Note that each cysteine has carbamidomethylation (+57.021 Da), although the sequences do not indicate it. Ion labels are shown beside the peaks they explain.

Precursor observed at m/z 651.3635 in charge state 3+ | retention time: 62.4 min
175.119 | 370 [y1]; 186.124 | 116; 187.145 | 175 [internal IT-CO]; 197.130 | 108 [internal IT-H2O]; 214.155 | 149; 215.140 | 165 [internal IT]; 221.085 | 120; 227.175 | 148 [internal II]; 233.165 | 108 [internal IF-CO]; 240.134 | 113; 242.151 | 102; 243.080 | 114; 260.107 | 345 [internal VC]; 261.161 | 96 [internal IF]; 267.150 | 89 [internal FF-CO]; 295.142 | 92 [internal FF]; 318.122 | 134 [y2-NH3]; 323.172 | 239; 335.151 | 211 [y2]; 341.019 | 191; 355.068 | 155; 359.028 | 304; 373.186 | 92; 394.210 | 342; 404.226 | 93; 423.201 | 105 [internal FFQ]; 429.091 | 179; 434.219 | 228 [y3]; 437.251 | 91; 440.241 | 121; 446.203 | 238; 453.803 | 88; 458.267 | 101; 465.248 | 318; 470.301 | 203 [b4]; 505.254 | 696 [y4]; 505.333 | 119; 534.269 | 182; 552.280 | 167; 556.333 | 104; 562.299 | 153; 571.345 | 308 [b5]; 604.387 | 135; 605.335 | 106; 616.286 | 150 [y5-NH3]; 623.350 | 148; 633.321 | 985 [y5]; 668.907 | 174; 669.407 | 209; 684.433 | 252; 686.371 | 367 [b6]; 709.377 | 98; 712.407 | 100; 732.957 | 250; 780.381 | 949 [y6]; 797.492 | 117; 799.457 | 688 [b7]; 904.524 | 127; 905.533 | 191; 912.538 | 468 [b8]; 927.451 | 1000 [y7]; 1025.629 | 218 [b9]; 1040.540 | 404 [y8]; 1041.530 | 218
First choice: DLKITDIIIFFQAVCR (confidence 0.99)
Modifications: only the fixed ones
Molecular formula: C90H146N22O24S
Precursor error: +4.4 ppm
Explained intensity: 59%
Cleavages seen: 12 of 15
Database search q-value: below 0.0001
Measured neutral mass: 1951.069 Da

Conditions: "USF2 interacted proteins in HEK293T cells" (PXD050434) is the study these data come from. Sampled organism(s): Homo sapiens. The sample: strain: HEK293T; material: cells; genotype: overexpression of GFP-USF2; treatment: GFP-Trap pull-down (bait GFP-USF2); extract: GFP-Trap eluate. The proteins were cleaved with trypsin. Measured on Orbitrap Exploris 240 (HCD).